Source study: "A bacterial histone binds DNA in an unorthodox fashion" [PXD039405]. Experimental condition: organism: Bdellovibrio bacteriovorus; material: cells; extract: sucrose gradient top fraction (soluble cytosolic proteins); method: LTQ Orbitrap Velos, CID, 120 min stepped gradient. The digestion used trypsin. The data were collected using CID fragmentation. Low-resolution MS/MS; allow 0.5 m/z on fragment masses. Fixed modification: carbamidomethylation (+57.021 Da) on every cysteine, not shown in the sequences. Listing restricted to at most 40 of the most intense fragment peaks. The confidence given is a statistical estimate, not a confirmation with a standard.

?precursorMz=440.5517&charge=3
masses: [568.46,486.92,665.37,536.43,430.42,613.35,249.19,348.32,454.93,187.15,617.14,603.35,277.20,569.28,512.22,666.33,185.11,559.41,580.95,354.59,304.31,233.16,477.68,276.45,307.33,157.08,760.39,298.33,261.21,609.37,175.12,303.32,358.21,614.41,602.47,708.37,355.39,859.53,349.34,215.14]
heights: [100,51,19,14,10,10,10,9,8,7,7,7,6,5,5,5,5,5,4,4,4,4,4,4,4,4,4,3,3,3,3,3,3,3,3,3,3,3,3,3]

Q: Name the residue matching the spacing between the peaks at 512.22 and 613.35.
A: Observed difference: 101.13. Matching residue: threonine (T). Residue mass: 101.05.

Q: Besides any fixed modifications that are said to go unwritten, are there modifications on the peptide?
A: Yes, the peptide is modified: oxidation on M6.

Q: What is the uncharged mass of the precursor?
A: Multiplying (m/z − 1.00728) by 3 gives a neutral mass of 1318.633 Da.

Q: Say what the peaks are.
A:
175.12  y1+
304.31  y2+
512.22  y4+
613.35  y5+
307.33  y5++
760.39  y6+
859.53  y7+
430.42  y7++
486.92  y8++
568.46  y9++
617.14  y10++
185.11  b2+
348.32  b3+
358.21  y3-NH3+
614.41  y5+ iso1

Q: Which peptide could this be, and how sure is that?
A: SPYIVM[+15.9949]THAER
Reliability: very high, 99%